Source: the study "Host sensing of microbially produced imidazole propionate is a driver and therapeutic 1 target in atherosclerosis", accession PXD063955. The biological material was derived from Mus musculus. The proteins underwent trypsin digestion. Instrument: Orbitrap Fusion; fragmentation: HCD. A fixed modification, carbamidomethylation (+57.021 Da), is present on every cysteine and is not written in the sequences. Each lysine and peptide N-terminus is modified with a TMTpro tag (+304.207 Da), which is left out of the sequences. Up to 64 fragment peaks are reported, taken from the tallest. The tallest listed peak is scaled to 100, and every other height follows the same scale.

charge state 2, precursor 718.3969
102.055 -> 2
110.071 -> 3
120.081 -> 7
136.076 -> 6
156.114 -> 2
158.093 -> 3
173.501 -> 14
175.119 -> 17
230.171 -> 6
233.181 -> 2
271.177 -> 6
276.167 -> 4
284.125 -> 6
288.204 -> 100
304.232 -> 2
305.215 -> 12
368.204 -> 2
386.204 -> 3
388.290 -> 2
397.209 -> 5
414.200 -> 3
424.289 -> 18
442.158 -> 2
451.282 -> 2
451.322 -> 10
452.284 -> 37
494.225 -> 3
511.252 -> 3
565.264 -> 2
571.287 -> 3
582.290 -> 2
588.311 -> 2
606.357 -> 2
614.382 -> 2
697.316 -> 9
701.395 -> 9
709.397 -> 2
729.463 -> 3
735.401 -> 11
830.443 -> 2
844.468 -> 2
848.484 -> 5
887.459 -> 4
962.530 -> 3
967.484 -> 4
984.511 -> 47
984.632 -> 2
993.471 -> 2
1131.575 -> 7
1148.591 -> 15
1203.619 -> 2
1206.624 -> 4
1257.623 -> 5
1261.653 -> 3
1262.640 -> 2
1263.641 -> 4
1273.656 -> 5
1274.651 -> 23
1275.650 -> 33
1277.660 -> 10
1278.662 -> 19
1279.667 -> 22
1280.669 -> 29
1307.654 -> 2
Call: FPGQ[+0.9840]LNADLR - confident, 99%
PTMs: deamidation on Q4 | Molecular formula: C58[13C]7H103N15[15N]2O19 | Calculated monoisotopic mass: 1434.7792 Da | Explained intensity: 58% | Cleavages seen: 8 of 9 | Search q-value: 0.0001 | Observed mass: 1434.779 Da | Stretches of unproven order: A7-D8
Ions assigned:
102.055 -> 2 [?]
110.071 -> 3 [?]
120.081 -> 7 [Imm-F]
136.076 -> 6 [?]
156.114 -> 2 [?]
158.093 -> 3 [y1-NH3]
173.501 -> 14 [?]
175.119 -> 17 [y1]
230.171 -> 6 [?]
233.181 -> 2 [?]
271.177 -> 6 [y2-NH3]
276.167 -> 4 [?]
284.125 -> 6 [PGQ[+0.9840] internal]
288.204 -> 100 [y2]
304.232 -> 2 [?]
305.215 -> 12 [cleaved tag]
368.204 -> 2 [?]
386.204 -> 3 [y3-NH3]
388.290 -> 2 [?]
397.209 -> 5 [PGQ[+0.9840]L internal]
414.200 -> 3 [GQ[+0.9840]LN internal]
424.289 -> 18 [a1]
442.158 -> 2 [?]
451.282 -> 2 [?]
451.322 -> 10 [?]
452.284 -> 37 [b1]
494.225 -> 3 [?]
511.252 -> 3 [PGQ[+0.9840]LN internal]
565.264 -> 2 [?]
571.287 -> 3 [y5-NH3]
582.290 -> 2 [PGQ[+0.9840]LNA internal]
588.311 -> 2 [y5]
606.357 -> 2 [b3]
614.382 -> 2 [?]
697.316 -> 9 [?]
701.395 -> 9 [y6]
709.397 -> 2 [p-H2O 2+]
729.463 -> 3 [?]
735.401 -> 11 [b4]
830.443 -> 2 [y7]
844.468 -> 2 [?]
848.484 -> 5 [b5]
887.459 -> 4 [y8]
962.530 -> 3 [b6]
967.484 -> 4 [y9-NH3]
984.511 -> 47 [y9]
984.632 -> 2 [?]
993.471 -> 2 [?]
1131.575 -> 7 [b8-NH3]
1148.591 -> 15 [b8]
1203.619 -> 2 [?]
1206.624 -> 4 [?]
1257.623 -> 5 [?]
1261.653 -> 3 [?]
1262.640 -> 2 [?]
1263.641 -> 4 [?]
1273.656 -> 5 [?]
1274.651 -> 23 [?]
1275.650 -> 33 [?]
1277.660 -> 10 [?]
1278.662 -> 19 [?]
1279.667 -> 22 [?]
1280.669 -> 29 [?]
1307.654 -> 2 [?]